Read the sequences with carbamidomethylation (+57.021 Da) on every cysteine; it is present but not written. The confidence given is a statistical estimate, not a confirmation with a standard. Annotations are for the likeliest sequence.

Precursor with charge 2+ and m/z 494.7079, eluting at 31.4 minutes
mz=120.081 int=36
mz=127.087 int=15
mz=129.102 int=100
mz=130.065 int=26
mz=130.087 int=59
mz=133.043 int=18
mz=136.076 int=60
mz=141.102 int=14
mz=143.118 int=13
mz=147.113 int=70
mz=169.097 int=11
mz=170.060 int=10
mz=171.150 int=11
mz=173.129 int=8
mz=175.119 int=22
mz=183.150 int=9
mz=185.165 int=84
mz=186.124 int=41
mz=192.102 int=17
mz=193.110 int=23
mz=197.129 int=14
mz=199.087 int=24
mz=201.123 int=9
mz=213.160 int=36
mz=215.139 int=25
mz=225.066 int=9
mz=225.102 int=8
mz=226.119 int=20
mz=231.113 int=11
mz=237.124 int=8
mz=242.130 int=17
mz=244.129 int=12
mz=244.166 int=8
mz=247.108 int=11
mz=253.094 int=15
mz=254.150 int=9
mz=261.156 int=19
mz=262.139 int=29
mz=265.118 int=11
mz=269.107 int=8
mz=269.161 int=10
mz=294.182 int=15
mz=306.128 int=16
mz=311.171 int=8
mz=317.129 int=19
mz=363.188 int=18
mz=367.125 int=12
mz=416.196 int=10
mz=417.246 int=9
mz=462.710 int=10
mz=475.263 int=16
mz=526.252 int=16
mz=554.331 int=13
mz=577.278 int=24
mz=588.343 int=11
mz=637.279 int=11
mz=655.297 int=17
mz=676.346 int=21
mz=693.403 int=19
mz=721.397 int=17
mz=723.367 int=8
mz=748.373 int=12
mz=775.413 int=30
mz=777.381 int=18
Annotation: 147.113: y1 +K, 262.139: y2 +D, 363.188: y3 +T, 526.252: y4 +Y, 655.297: y5 +E, 129.102: y1-H2O, 130.087: y1-NH3, 244.129: y2-H2O, 637.279: y5-H2O, 306.128: a2, 462.710: prec-CH4SO²⁺, 136.076: imm. Y
Candidates:
- M[+15.9949]WEYTDK (98%)
Mods: oxidation on M1; Formula: C44H61N9O15S; Error: +0.5 ppm; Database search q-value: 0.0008; Neutral mass: 987.401 Da
Probable co-eluting peptide: VIVVCGVNK (2+, m/z 494.29): 213.160: b2, 261.156: y2, 417.246: y4, 577.278: y5, 676.346: y6, 775.413: y7

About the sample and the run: Proteins were cut into peptides with trypsin. Data were collected with HCD fragmentation on Q Exactive.